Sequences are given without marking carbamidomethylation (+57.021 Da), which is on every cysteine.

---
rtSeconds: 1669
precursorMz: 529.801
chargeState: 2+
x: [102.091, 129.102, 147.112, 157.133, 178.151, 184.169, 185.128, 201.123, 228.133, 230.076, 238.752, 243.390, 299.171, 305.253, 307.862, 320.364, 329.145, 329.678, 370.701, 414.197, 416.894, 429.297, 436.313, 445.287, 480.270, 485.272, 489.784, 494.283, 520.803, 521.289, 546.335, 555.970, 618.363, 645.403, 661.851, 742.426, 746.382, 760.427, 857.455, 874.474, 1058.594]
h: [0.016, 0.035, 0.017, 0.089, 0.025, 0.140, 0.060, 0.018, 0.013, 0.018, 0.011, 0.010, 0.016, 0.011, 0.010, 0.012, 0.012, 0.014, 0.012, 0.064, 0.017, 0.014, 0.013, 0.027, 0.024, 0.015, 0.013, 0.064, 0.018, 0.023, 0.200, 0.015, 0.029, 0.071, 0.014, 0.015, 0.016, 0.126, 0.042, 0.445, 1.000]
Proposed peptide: ALNDVTAARK
Match confidence: 99%
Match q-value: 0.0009
Observed mass: 1057.587 Da
Order not fixed by the main ion series: A7-R9
Peak labels: 129.102 is y1-H2O, 147.112 is y1, 157.133 is a2, 185.128 is b2, 201.123 is int(VT), 228.133 is int(LN), 230.076 is int(ND), 299.171 is b3, 329.145 is int(NDV), 414.197 is b4, 445.287 is y4, 485.272 is y9-H2O²⁺, 494.283 is y9²⁺, 521.289 is precursor-NH3²⁺, 546.335 is y5, 645.403 is y6, 742.426 is y7-H2O, 760.427 is y7, 874.474 is y8, 1058.594 is precursor

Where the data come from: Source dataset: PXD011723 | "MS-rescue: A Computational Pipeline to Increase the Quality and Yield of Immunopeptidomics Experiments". The sample material stems from Homo sapiens. Conditions of this sample: strain: Jurkat; material: cells; health: T-cell acute lymphoblastic leukemia; treatment: lysis with sodium deoxycholate; dose: 0.25% (w/v); extract: HLA class I immunoprecipitation (W6/32); fraction: pooled even fractions. No protease was used to prepare these peptides. Spectra were acquired on Orbitrap Fusion Lumos.